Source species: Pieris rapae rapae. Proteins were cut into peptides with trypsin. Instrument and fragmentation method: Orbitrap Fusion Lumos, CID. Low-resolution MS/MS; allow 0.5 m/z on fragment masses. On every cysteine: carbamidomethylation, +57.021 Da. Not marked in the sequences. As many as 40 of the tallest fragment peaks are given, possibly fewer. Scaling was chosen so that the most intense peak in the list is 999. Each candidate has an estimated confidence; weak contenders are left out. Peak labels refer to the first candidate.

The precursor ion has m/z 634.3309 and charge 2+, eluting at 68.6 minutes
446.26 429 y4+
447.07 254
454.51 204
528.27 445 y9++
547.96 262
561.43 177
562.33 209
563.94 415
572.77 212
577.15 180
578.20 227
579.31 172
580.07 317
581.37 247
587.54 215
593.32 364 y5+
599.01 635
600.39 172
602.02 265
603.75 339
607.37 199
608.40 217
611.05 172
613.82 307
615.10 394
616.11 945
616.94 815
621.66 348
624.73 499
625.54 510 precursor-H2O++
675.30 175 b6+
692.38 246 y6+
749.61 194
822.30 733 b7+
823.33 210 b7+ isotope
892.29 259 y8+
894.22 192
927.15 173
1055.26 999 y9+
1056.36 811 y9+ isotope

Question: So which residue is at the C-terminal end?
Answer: Lysine (K).

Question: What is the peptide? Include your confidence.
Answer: IVYAEVFSPDK (confident)

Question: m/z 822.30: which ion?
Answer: The peak at m/z 822.30 is the ion b7+, which here means the first 7 residues (IVYAEVF), charge 1+.

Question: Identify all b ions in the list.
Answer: b6 and b7.

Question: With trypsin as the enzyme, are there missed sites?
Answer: No, none.

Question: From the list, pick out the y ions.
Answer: y4, y5, y6, y8 and y9.